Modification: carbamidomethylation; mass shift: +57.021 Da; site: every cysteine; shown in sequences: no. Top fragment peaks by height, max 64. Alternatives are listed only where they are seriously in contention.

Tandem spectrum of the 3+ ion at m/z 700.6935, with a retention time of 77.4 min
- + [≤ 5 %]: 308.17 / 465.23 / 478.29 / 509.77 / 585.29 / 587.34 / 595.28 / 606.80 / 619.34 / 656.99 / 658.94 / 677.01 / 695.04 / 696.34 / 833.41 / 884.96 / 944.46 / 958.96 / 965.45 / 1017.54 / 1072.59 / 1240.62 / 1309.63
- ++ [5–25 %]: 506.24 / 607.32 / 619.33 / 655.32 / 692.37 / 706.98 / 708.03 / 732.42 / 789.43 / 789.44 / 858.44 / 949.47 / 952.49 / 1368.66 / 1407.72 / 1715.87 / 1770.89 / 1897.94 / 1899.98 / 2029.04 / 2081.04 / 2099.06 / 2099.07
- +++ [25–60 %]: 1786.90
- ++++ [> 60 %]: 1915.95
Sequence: ALEAGIHVPEMYGIIETEK, 0.99
Molecular formula: C94H150N22O30S
Precursor mass error: -1.1 ppm
Intensity explained: 63%
Cleavages seen: 13 of 18
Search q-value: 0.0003
Measured neutral mass: 2099.059 Da
Order not fixed by the main ion series: G5-H7, E16-K19
Peaks accounted for:
506.24	y4
606.80	y10++
619.33	y5
655.32	y11++
692.37	b7
696.34	y12-NH3++
732.42	y6
789.43	y7
858.44	y15++
884.96	y16-H2O++
949.47	y17-H2O++
952.49	y8
1017.54	b10
1309.63	y11
1368.66	b13
1715.87	y15
1786.90	y16
1897.94	y17-H2O
1915.95	y17
2029.04	y18

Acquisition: The peptides result from digestion with trypsin. Source instrument: timsTOF HT.